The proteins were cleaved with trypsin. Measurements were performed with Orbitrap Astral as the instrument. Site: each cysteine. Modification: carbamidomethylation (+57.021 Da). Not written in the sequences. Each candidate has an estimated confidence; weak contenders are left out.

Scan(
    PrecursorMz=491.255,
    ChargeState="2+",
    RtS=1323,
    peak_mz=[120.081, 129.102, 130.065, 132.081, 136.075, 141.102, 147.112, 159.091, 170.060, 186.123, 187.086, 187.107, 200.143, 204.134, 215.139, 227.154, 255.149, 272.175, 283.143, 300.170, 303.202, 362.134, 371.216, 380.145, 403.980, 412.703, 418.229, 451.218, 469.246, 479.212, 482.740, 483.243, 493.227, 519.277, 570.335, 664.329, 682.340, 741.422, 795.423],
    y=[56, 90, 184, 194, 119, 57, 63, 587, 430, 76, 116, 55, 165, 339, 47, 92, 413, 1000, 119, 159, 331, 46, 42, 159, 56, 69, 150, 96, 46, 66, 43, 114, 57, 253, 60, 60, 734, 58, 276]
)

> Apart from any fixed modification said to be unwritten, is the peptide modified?
No, nothing to report.

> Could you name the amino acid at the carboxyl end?
It is lysine (K).

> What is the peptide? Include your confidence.
  WIYTDVGK (confidence 0.99)

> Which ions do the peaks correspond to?
147.112: y1
204.134: y2
303.202: y3
418.229: y4
519.277: y5
682.340: y6
795.423: y7
300.170: b2
129.102: y1-18
186.123: y2-18
187.107: y2-17
664.329: y6-18
272.175: a2
482.740: parent-17^2+
362.134: internal YTD-18
380.145: internal YTD
479.212: internal YTDV
493.227: internal IYTD
136.075: imm(Y)
159.091: imm(W)

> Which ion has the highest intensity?
At m/z 272.175: a2, corresponding to the first 2 residues (WI), charge 1+, minus CO.

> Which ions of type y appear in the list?
y1, y2, y3, y4, y5, y6 and y7.

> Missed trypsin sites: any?
Zero missed sites.